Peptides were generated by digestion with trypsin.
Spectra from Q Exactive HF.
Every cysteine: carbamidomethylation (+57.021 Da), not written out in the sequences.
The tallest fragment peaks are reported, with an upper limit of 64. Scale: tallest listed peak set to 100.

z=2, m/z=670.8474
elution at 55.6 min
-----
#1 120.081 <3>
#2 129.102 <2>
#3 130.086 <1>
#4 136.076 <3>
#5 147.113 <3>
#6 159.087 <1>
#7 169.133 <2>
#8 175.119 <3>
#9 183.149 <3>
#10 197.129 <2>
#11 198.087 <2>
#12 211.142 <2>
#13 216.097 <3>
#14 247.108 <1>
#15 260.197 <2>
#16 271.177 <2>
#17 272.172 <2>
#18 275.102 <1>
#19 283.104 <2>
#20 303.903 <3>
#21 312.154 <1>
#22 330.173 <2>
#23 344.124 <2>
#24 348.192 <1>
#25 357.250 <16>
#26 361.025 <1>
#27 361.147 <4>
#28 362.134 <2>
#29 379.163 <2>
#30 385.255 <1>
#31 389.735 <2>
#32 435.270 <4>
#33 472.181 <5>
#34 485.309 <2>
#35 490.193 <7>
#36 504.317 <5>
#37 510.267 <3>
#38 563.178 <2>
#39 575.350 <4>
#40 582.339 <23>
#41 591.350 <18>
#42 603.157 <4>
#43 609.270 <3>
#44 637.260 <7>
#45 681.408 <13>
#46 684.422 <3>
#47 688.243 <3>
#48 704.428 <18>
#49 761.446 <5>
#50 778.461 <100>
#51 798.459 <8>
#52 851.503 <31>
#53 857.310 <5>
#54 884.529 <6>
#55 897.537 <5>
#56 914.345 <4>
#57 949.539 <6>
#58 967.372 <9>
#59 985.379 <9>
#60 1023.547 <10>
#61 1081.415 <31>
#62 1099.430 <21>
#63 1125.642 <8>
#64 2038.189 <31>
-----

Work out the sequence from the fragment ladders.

The precursor is at m/z 670.8474, its charge is 2+, and its neutral mass is 1339.680 Da.

For the y series, read from the C-terminus and start from water plus a proton (19.018):
y1 147.113: +128.095 = K
y2 260.197: +113.084 = L/I
y3 357.250: +97.053 = P
y4 504.317: +147.067 = F
y5 591.350: +87.033 = S
y6 704.428: +113.078 = L/I
y7 851.503: +147.075 = F
What remains between the final y ion and the whole peptide (MH+)? 489.18 = a gap that this step does not resolve

b series, N-terminal residue first, counted from a proton (1.007):
b 275.102: +274.095 = a gap that this step does not resolve
b 362.134: +87.032 = S
b 490.193: +128.059 = Q
b 637.260: +147.067 = F

That gives <274.095>SQFLSFPLK; these steps do not settle the rest. L = Leu or Ile.

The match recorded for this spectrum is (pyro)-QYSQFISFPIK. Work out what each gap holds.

(pyro)-QY accounts for the 274.095 gap (calc. 274.095).
Whole peptide: calculated 1339.681 Da, measured 1339.680.

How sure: near certain
Assigned peaks: 147.113 = y1; 260.197 = y2; 357.250 = y3; 504.317 = y4; 591.350 = y5; 704.428 = y6; 851.503 = y7; 275.102 = b2; 362.134 = b3; 490.193 = b4; 637.260 = b5; 129.102 = y1-18; 130.086 = y1-17; 344.124 = b3-18; 472.181 = b4-18; 247.108 = a2; 609.270 = a5; 348.192 = internal FIS; 379.163 = internal YSQ; 120.081 = imm(F); 136.076 = imm(Y)